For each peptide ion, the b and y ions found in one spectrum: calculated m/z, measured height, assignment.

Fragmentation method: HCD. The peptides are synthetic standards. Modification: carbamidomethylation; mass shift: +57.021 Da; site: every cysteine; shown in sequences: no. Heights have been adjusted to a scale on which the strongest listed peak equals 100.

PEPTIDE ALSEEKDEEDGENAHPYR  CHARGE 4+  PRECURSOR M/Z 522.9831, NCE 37
175.119	16.0 <y1>
185.128	20.0 <b2>
218.121	1.0 <y3 2+>
272.160	1.0 <b3>
286.651	12.0 <y4 2+>
322.169	3.0 <y5 2+>
338.182	5.0 <y2>
379.191	5.0 <y6 2+>
435.235	100.0 <y3>
472.223	12.0 <y8 2+>
520.562	5.0 <y13 3+>
529.736	7.0 <y9 2+>
530.246	4.0 <b5>
563.576	2.0 <y14 3+>
572.294	26.0 <y4>
594.257	4.0 <y10 2+>
635.601	13.0 <y16 3+>
638.938	1.0 <b17 3+>
643.331	12.0 <y5>
658.779	4.0 <y11 2+>
716.292	10.0 <y12 2+>
757.374	14.0 <y6>
780.340	5.0 <y13 2+>
844.861	3.0 <y14 2+>
886.417	2.0 <y7>
943.438	6.0 <y8>
1058.465	5.0 <y9>
1187.508	2.0 <y10>

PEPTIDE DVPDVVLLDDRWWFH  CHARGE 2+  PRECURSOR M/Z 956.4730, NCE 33
156.077	100.0 <y1>
215.103	13.0 <b2>
303.145	46.0 <y2>
312.155	96.0 <b3>
427.182	14.0 <b4>
489.224	7.0 <y3>
526.251	28.0 <b5>
625.319	7.0 <b6>
644.317	4.0 <y9 2+>
693.851	6.0 <y10 2+>
743.385	12.0 <y11 2+>
831.405	19.0 <y5>
849.425	65.0 <y13 2+>
946.432	34.0 <y6>
1061.459	39.0 <y7>
1174.543	53.0 <y8>
1237.642	6.0 <b11>
1287.627	75.0 <y9>
1386.695	43.0 <y10>
1423.722	4.0 <b12>
1485.764	10.0 <y11>
1600.791	9.0 <y12>
1609.801	9.0 <b13>
1697.844	11.0 <y13>
1756.869	11.0 <b14>

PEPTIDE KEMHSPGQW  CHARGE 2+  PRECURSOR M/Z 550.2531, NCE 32
205.097	84.0 <y1>
258.145	7.0 <b2>
263.626	2.0 <b4 2+>
307.142	4.0 <b5 2+>
333.156	15.0 <y2>
355.668	2.0 <b6 2+>
384.179	32.0 <b7 2+>
389.185	15.0 <b3>
390.177	7.0 <y3>
448.208	63.0 <b8 2+>
487.230	78.0 <y4>
526.244	82.0 <b4>
574.262	34.0 <y5>
613.276	100.0 <b5>
710.329	5.0 <b6>
711.321	12.0 <y6>
767.350	35.0 <b7>
842.361	9.0 <y7>
895.409	86.0 <b8>
971.404	13.0 <y8>

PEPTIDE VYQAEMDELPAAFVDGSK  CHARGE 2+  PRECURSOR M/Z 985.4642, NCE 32
147.113	3.0 <y1>
234.145	2.0 <y2>
263.139	17.0 <b2>
291.166	14.0 <y3>
391.198	28.0 <b3>
406.193	20.0 <y4>
462.235	11.0 <b4>
505.262	17.0 <y5>
591.277	8.0 <b5>
652.330	18.0 <y6>
722.318	3.0 <b6>
723.367	15.0 <y7>
794.404	5.0 <y8>
837.345	2.0 <b7>
891.457	100.0 <y9>
966.387	3.0 <b8>
1004.541	19.0 <y10>
1079.471	1.0 <b9>
1133.584	11.0 <y11>
1248.611	21.0 <y12>
1379.651	16.0 <y13>
1508.694	10.0 <y14>
1579.731	9.0 <y15>

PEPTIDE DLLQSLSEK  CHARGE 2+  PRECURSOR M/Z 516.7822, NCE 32
147.113	17.0 <y1>
229.118	84.0 <b2>
276.155	5.0 <y2>
342.202	11.0 <b3>
346.185	1.0 <y6 2+>
363.187	32.0 <y3>
402.727	11.0 <y7 2+>
470.261	2.0 <b4>
476.271	16.0 <y4>
563.304	72.0 <y5>
691.362	61.0 <y6>
804.446	100.0 <y7>

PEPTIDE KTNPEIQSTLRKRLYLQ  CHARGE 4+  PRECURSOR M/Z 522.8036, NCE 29
147.076	20.0 <y1>
230.150	2.0 <b2>
260.160	2.0 <y2>
285.648	12.0 <b5 2+>
342.190	4.0 <b6 2+>
344.193	23.0 <b3>
406.219	1.0 <b7 2+>
426.594	1.0 <y10 3+>
441.246	19.0 <b4>
469.281	5.0 <y11 3+>
506.975	6.0 <y12 3+>
518.302	7.0 <b13 3+>
545.348	2.0 <y8 2+>
570.288	57.0 <b5>
582.340	14.0 <y14 3+>
595.872	9.0 <y9 2+>
610.351	2.0 <b15 3+>
620.355	1.0 <y15 3+>
639.388	84.0 <y10 2+>
648.046	19.0 <b16 3+>
654.037	3.0 <y16 3+>
683.372	13.0 <b6>
703.417	100.0 <y11 2+>
759.959	54.0 <y12 2+>
824.481	2.0 <y13 2+>
873.007	3.0 <y14 2+>

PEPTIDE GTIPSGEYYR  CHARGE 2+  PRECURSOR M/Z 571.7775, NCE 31
159.076	2.0 <b2>
175.119	3.0 <y1>
436.201	70.0 <y7 2+>
492.743	3.0 <y8 2+>
501.246	5.0 <y3>
630.288	1.0 <y4>
687.310	14.0 <y5>
774.342	32.0 <y6>
871.394	100.0 <y7>
984.479	2.0 <y8>

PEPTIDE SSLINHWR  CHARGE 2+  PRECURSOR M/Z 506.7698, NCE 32
175.071	17.0 <b2>
175.119	16.0 <y1>
288.155	21.0 <b3>
306.654	11.0 <y4 2+>
361.198	25.0 <y2>
363.196	19.0 <y5 2+>
401.239	3.0 <b4>
419.738	32.0 <y6 2+>
463.254	20.0 <y7 2+>
498.257	42.0 <y3>
612.300	100.0 <y4>
652.341	4.0 <b6>
725.384	73.0 <y5>
838.468	25.0 <y6>
925.500	3.0 <y7>

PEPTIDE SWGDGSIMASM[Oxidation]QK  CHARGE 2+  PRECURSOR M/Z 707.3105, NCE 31
147.113	12.0 <y1>
274.119	94.0 <b2>
275.171	9.0 <y2>
331.140	11.0 <b3>
422.207	16.0 <y3>
446.167	9.0 <b4>
503.188	2.0 <b5>
509.239	36.0 <y4>
580.276	43.0 <y5>
663.794	5.0 <y12 2+>
703.305	2.0 <b7>
711.316	60.0 <y6>
824.400	27.0 <y7>
911.432	15.0 <y8>
968.454	34.0 <y9>
1083.481	18.0 <y10>
1140.502	100.0 <y11>

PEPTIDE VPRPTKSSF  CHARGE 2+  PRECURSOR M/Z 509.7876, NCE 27
166.086	50.0 <y1>
253.118	75.0 <y2>
340.150	16.0 <y3>
340.216	17.0 <b6 2+>
353.230	17.0 <b3>
383.732	31.0 <b7 2+>
427.248	97.0 <b8 2+>
460.253	100.0 <y8 2+>
551.330	11.0 <b5>
666.346	16.0 <y6>
679.425	90.0 <b6>
766.457	56.0 <b7>
919.500	32.0 <y8>

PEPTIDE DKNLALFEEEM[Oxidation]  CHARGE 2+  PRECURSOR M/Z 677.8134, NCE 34
166.053	100.0 <y1>
244.129	18.0 <b2>
295.096	27.0 <y2>
358.172	8.0 <b3>
424.138	8.0 <y3>
471.256	13.0 <b4>
542.293	19.0 <b5>
553.181	6.0 <y4>
655.377	21.0 <b6>
700.249	13.0 <y5>
802.446	9.0 <b7>
813.333	5.0 <y6>
931.488	4.0 <b8>
1060.531	4.0 <b9>
1189.573	2.0 <b10>

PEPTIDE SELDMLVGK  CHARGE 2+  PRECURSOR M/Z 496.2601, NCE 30
147.113	8.0 <y1>
204.134	29.0 <y2>
217.082	84.0 <b2>
303.203	25.0 <y3>
330.166	4.0 <b3>
388.223	3.0 <y7 2+>
416.287	14.0 <y4>
445.193	2.0 <b4>
547.327	22.0 <y5>
662.354	54.0 <y6>
775.438	100.0 <y7>
904.481	5.0 <y8>

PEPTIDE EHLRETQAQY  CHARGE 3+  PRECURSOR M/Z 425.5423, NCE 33
182.081	100.0 <y1>
267.109	35.0 <b2>
380.193	8.0 <b3>
383.696	30.0 <b6 2+>
447.725	73.0 <b7 2+>
448.217	28.0 <y7 2+>
483.244	38.0 <b8 2+>
536.294	5.0 <b4>
665.337	3.0 <b5>
766.384	22.0 <b6>
894.443	29.0 <b7>
895.427	13.0 <y7>
965.480	22.0 <b8>